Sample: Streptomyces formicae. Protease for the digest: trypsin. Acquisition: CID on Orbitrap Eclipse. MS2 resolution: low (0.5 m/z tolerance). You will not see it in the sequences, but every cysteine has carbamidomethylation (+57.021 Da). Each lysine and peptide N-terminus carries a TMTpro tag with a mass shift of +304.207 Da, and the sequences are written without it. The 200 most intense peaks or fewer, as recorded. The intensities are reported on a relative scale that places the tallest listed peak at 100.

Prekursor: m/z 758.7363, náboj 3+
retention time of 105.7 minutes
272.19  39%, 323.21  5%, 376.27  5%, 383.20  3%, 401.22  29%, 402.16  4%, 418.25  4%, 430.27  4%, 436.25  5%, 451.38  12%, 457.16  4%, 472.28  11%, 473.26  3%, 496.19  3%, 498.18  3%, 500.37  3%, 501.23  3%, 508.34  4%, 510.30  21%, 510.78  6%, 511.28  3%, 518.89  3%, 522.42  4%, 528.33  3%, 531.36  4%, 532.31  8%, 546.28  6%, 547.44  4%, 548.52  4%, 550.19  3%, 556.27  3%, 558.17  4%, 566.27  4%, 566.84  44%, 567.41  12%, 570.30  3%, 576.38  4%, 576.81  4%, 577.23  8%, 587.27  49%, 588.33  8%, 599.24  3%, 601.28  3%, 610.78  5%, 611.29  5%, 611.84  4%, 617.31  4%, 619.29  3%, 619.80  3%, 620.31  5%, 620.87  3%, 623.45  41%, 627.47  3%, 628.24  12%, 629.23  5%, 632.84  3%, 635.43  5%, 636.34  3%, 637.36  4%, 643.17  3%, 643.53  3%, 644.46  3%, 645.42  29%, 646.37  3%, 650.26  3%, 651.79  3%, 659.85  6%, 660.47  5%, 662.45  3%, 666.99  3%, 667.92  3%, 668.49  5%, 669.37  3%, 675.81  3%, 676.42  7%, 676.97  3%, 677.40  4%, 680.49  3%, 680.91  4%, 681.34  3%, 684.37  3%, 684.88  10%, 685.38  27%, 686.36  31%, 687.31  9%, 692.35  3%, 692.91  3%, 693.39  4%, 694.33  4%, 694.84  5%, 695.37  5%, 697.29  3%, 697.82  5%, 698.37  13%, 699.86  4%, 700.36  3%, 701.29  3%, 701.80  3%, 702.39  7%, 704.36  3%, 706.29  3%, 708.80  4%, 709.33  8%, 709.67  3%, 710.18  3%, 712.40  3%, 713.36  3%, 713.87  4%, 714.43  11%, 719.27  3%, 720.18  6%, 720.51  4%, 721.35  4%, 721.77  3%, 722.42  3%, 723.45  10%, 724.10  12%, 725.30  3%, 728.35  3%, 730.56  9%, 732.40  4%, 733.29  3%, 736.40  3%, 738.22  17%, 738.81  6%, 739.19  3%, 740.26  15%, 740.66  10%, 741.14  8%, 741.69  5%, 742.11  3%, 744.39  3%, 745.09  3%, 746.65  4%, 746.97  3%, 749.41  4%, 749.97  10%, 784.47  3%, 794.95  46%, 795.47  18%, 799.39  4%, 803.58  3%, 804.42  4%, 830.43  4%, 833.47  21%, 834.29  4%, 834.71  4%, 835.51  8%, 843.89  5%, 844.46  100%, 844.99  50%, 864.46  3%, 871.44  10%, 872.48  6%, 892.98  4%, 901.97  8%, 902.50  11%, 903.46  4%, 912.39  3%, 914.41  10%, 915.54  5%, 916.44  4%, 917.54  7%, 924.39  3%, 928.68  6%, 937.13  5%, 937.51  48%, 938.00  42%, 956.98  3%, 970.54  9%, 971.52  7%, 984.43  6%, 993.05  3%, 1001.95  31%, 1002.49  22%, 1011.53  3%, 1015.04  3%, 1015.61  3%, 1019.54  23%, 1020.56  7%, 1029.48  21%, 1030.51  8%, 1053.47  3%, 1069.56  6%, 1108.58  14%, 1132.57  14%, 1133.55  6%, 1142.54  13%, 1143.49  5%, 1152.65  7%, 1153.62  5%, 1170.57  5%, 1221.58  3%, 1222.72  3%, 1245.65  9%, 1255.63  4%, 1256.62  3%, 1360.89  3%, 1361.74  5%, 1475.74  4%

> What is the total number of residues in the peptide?
It has 18 residues.

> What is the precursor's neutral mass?
2273.187 Da. Working: subtract the proton mass 1.00728 from the m/z, then multiply by 3.

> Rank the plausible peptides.
ASAGELWLLDDLVDAEPR [0.99]

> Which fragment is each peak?
y2 (272.19) | b1 (376.27) | y3 (401.22) | y3+i (402.16) | y4 (472.28) | y4+i (473.26) | b7^2 (510.30) | b8^2 (566.84) | y5 (587.27) | y5+i (588.33) | b9^2 (623.45) | y11^2 (628.24) | y6 (686.36) | y6+i (687.31) | b12^2 (794.95) | y7 (799.39) | b6 (833.47) | b6+i (834.29) | b13^2 (844.46) | y15^2 (871.44) | b14^2 (901.97) | y8 (914.41) | y8+i (915.54) | b15^2 (937.51) | b16^2 (1001.95) | b7 (1019.54) | b7+i (1020.56) | y9 (1029.48) | y9+i (1030.51) | b8 (1132.57) | b8+i (1133.55) | y10 (1142.54) | y10+i (1143.49) | b9 (1245.65) | y11 (1255.63) | y11+i (1256.62) | b11 (1475.74)

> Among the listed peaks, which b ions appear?
b1, b6, b7, b8, b9, b11, b12, b13, b14, b15 and b16.